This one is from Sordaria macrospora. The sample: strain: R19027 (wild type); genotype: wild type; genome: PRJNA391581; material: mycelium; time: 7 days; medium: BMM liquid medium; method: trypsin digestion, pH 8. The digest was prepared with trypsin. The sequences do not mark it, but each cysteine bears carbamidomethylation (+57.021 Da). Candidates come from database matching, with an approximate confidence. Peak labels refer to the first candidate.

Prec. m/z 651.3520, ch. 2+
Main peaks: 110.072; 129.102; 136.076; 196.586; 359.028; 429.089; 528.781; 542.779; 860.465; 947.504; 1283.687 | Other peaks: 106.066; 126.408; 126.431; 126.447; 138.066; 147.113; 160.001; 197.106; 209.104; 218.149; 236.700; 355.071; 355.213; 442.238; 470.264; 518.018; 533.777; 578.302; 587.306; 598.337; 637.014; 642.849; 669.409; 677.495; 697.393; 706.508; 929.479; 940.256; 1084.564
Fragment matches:
ion	m/z
immonium H	110.072
y1-H2O+	129.102
immonium Y	136.076
y1+	147.113
internal HA	209.104
y2+	218.149
y3+	355.213
y4+	442.238
b4+	470.264
b9-H2O++	533.777
b9++	542.779
b10++	578.302
b5+	598.337
prec-NH3++	642.849
a6+	669.409
b6+	697.393
b7+	860.465
b8-H2O+	929.479
b8+	947.504
b9+	1084.564
Best match: RIAEQVYSHAK
Confidence: near certain, 99%
PTMs: none
Formula: C57H92N18O17
Monoisotopic mass: 1300.6888 Da
Precursor mass error: +0.5 ppm
Share of listed intensity explained: 57%
Backbone bonds with an ion: 7 of 10
Species: Sordaria macrospora
Neutral mass: 1300.689 Da